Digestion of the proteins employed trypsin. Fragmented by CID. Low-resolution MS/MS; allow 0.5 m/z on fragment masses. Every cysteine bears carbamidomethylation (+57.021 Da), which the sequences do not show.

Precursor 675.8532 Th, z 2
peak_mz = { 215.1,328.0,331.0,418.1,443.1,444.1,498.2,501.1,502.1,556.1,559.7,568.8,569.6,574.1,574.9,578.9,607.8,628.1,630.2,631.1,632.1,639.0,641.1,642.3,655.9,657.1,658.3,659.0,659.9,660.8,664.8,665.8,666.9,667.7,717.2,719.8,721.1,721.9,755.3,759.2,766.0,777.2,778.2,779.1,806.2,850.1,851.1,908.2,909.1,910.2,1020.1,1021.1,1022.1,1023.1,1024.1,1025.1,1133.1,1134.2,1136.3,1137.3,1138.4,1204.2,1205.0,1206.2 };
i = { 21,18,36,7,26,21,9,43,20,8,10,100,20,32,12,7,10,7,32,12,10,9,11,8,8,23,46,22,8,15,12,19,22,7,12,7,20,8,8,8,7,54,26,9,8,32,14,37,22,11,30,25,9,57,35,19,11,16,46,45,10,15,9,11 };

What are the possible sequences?
DVLDMFEGLLAK (0.99)

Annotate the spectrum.
y3	331.0
y5	501.1
y6	630.2
y7	777.2
y8	908.2
y9	1023.1
y10	1136.3
y10++	568.8
b2	215.1
b3	328.0
b4	443.1
b5	574.1
b6	721.1
b7	850.1
b9	1020.1
b11	1204.2
y7-H2O	759.2
b5-H2O	556.1
prec-H2O++	666.9
b5 13C	574.9
y6 13C	631.1
b6 13C	721.9
y7 13C	778.2
b7 13C	851.1
y8 13C	909.1
y9 13C	1024.1
b11 13C	1205.0

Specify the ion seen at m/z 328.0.
m/z: 328.0 | Ion: b3 | Description: the first 3 residues (DVL), charge 1+